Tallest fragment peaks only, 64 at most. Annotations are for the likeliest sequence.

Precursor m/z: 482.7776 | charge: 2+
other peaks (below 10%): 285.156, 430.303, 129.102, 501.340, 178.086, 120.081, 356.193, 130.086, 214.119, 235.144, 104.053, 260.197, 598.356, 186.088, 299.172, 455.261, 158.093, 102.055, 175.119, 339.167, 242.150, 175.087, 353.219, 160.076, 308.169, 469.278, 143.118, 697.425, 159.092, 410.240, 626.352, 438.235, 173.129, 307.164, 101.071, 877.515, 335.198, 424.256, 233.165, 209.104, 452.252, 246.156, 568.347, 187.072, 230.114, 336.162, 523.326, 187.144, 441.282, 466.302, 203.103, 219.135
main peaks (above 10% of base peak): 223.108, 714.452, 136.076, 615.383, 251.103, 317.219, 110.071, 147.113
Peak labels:
  147.113 y1 +K
  260.197 y2 +L
  615.383 y6
  714.452 y7 +V
  877.515 y8 +Y
  251.103 b2 +SY
  129.102 y1-H2O
  130.086 y1-NH3
  441.282 y4-H2O
  598.356 y6-NH3
  697.425 y7-NH3
  223.108 a2
  158.093 int GQ-CO
  186.088 int GQ
  285.156 int VGQ
  356.193 int VGQA
  101.071 immonium Q
  136.076 immonium Y
ID: SYVVGQALK
Match confidence: firm, 99%
Modified residues: none
Molecular formula: C44H73N11O13
Theoretical neutral mass: 963.5389 Da
Error: +1.8 ppm
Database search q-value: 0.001
Peptide ends: one end was not made by the enzyme
Order not fixed by the main ion series: V4-A7

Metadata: Proteolysis was carried out with trypsin. Fragmentation: HCD.